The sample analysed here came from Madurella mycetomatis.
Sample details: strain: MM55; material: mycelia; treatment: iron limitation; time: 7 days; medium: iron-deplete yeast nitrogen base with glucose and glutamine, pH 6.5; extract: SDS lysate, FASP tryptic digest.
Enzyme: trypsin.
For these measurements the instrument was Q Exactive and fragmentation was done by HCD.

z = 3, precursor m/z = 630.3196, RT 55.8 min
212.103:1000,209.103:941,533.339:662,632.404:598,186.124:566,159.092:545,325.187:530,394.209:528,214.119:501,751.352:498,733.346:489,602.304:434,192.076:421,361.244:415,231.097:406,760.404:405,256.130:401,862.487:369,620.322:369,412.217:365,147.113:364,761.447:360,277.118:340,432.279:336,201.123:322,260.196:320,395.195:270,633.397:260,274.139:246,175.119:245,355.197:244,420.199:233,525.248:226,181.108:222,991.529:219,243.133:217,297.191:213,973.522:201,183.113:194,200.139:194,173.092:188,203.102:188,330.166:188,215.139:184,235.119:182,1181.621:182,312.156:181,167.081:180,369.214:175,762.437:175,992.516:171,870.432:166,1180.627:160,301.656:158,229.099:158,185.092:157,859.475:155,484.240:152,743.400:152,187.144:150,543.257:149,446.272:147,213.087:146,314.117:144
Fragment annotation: 147.113 y1, 260.196 y2, 361.244 y3, 432.279 y4, 533.339 y5, 632.404 y6, 761.447 y7, 862.487 y8, 991.529 y9, 209.103 b2, 420.199 b4, 620.322 b6, 751.352 b7, 973.522 y9-H2O, 602.304 b6-H2O, 301.656 b6-H2O 2+, 733.346 b7-H2O, 181.108 a2, 256.130 int TAT-H2O, 274.139 int TAT, 312.156 int TEV-H2O, 325.187 int PNI, 330.166 int TEV, 412.217 int PNIS, 543.257 int PNISM
Putative peptide: AHPNISMFETEVTATIK
Conf.: 0.99
PTMs: none; Formula: C83H133N21O27S; Explained intensity: 47%; Bonds covered: 13 of 16; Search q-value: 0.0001; Protein's organism: Madurella mycetomatis; Measured neutral mass: 1887.937 Da; Residues the ladder does not order: A1-H2, P3-N4, I5-S6